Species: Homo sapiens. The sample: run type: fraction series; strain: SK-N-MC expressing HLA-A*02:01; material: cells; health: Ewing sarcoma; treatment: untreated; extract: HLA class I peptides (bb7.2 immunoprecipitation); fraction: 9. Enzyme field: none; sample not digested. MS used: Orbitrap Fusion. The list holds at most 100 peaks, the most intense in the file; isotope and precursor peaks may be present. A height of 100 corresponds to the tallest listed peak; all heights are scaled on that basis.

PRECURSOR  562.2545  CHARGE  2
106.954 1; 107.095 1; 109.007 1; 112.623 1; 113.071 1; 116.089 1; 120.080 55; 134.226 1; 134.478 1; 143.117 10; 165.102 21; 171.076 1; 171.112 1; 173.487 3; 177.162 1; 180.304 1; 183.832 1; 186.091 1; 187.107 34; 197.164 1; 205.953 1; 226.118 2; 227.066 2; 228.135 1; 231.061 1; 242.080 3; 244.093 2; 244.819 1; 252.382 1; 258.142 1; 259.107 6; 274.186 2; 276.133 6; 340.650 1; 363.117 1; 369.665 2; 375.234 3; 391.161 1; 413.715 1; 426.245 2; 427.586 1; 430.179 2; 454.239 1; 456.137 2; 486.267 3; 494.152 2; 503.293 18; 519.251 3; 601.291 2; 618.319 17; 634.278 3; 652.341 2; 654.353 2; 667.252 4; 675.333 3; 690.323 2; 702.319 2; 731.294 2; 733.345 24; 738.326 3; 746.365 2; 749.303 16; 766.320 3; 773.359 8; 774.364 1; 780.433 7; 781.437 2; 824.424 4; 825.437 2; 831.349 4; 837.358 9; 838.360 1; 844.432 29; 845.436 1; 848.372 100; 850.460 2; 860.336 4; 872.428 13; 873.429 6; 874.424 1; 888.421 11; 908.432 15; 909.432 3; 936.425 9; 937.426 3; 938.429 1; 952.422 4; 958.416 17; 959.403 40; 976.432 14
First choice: FQDDDQTRV, confident, 99%
Modified residues: none; Calculated mass: 1122.4942 Da; Intensity explained: 52%; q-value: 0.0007; Protein's organism: Homo sapiens; Precursor neutral mass: 1122.494 Da; Residues whose order the peaks leave open: R8-V9
Assigned peaks: 120.080: immonium F; 231.061: int(DD); 244.093: int(QD); 259.107: b2-NH3; 274.186: y2; 276.133: b2; 375.234: y3; 391.161: b3; 486.267: y4-NH3; 503.293: y4; 601.291: y5-NH3; 618.319: y5; 733.345: y6; 831.349: y7-NH3; 848.372: y7; 958.416: y8-H2O; 959.403: y8-NH3; 976.432: y8